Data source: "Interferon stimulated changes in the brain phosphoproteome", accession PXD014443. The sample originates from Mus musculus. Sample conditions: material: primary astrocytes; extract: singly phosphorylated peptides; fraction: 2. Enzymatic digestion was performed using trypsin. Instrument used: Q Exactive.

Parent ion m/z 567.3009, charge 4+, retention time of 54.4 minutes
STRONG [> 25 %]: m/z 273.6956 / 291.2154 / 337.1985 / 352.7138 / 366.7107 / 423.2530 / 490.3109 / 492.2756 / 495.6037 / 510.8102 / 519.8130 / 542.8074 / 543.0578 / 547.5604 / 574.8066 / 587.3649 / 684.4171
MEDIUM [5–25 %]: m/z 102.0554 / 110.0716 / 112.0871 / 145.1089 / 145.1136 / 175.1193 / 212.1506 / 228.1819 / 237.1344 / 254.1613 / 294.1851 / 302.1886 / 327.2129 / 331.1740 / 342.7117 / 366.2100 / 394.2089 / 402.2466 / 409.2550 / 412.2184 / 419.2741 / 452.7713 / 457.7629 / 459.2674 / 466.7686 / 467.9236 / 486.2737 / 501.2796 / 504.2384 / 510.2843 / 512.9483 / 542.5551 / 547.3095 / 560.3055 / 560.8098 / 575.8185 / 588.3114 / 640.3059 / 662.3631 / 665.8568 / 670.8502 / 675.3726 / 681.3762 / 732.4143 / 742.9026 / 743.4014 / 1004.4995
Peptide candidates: {"[+144.1021]-GEK[+144.1021]ELSSEPRT[+79.9663]PPAQK[+144.1021]": "60%", "[+144.1021]-GEK[+144.1021]ELS[+79.9663]SEPRTPPAQK[+144.1021]": "20%", "[+144.1021]-GEK[+144.1021]ELSS[+79.9663]EPRTPPAQK[+144.1021]": "20%"}
Positional isomers that this scan does not fully resolve.
Precursor neutral mass: 2265.174 Da
Fragment annotation for the first candidate:
102.0554: imm E
112.0871: imm R-NH3
145.1089: cleaved tag
254.1613: int PR
291.2154: y1
294.1851: y4 2+
302.1886: b3 2+
331.1740: b2
342.7117: y5 2+
366.7107: b4 2+
394.2089: int PPAQ
402.2466: y2-NH3
419.2741: y2
423.2530: b5 2+
457.7629: b6-H2O 2+
466.7686: b6 2+
467.9236: b10 3+
490.3109: y3
501.2796: b7-H2O 2+
510.2843: b7 2+
510.8102: y8-H3PO4 2+
542.8074: precursor-H3PO4 4+
543.0578: precursor-H3PO4 4+ 13C
574.8066: b8 2+
587.3649: y4
662.3631: y11-H3PO4 2+
684.4171: y5
732.4143: b4
742.9026: b11-H3PO4 2+
743.4014: b11-H3PO4 2+ 13C
1004.4995: y7-NH3